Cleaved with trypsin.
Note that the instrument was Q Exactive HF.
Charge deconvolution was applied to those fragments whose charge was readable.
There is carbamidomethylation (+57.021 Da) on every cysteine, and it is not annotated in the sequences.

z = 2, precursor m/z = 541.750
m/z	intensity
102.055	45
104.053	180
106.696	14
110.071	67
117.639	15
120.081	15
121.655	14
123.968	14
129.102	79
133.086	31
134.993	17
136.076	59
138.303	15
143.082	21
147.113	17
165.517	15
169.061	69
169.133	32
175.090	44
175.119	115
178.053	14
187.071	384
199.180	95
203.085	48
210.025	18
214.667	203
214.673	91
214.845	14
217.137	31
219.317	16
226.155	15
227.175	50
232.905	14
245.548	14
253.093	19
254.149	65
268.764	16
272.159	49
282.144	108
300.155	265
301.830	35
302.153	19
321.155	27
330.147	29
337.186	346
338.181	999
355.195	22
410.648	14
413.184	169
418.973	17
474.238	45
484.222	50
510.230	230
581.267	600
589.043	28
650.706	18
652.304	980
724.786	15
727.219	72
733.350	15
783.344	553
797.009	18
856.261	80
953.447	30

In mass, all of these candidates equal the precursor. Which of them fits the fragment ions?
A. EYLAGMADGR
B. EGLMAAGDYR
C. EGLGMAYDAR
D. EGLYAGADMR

It is B, EGLMAAGDYR.

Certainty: 0.99
Assigned peaks: 102.055: a1; 104.053: immonium M; 136.076: immonium Y; 143.082: internal-AA; 169.061: b2-H2O; 175.090: internal-MA-CO; 175.119: y1; 187.071: b2; 203.085: internal-MA; 272.159: a3; 282.144: b3-H2O; 300.155: b3; 302.153: internal-GLM; 321.155: y2-NH3; 338.181: y2; 413.184: b4-H2O; 484.222: b5-H2O; 510.230: y4; 581.267: y5; 652.304: y6; 783.344: y7; 953.447: y9